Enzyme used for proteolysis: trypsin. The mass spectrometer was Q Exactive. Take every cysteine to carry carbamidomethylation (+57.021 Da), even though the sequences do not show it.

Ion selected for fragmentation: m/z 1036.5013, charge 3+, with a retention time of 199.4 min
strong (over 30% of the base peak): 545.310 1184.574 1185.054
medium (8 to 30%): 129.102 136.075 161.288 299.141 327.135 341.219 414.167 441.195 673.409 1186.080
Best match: YYSLNVPLDDGIDDESYQSLFKPIMGK (uncertain)
Observed mass: 3106.482 Da
What each peak is: 129.102 -> y1-H2O, 136.075 -> Imm-Y, 299.141 -> a2, 327.135 -> b2, 414.167 -> b3, 545.310 -> y5, 673.409 -> y6, 1184.574 -> y21(2+)